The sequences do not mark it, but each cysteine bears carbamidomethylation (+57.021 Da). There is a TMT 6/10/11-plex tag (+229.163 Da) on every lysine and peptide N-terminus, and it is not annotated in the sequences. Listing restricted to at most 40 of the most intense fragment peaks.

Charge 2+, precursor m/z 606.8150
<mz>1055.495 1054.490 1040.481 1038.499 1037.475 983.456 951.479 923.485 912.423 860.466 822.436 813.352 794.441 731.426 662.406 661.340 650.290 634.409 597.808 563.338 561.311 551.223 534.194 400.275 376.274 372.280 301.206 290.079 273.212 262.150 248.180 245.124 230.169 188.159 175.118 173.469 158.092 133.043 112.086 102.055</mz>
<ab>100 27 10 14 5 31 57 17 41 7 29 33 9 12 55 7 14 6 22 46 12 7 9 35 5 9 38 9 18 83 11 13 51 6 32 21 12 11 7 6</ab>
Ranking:
  AVYVCESR | 0.99
Calculated mass: 1211.6171 Da | Precursor mass error: -1.4 ppm | Share of listed intensity explained: 71% | Bonds covered: 7 of 7 | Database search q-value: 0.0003 | Precursor neutral mass: 1211.615 Da
Fragment matches: 175.118 y1, 262.150 y2, 551.223 y4, 650.290 y5, 813.352 y6, 912.423 y7, 301.206 b1, 400.275 b2, 563.338 b3, 662.406 b4, 822.436 b5, 951.479 b6, 158.092 y1-NH3, 245.124 y2-NH3, 534.194 y4-NH3, 273.212 a1, 372.280 a2, 634.409 a4, 794.441 a5, 923.485 a6, 597.808 prec-H2O²⁺, 290.079 internal CE, 102.055 imm. E, 112.086 imm. R-NH3, 133.043 imm. C(cam), 230.169 cleaved tag

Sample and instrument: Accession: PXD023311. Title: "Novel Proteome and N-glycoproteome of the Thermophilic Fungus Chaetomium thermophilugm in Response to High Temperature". Sample origin: Thermochaetoides thermophila. Recorded for this sample: strain: CGMCC 3.17990; material: mycelium; medium: CCM medium; time: 3 days growth; temperature: 30, 50 and 55 °C mixed in one TMT set; fraction: 1. Digestion protease: trypsin. The spectra come from Q Exactive Plus, and fragmentation was by HCD.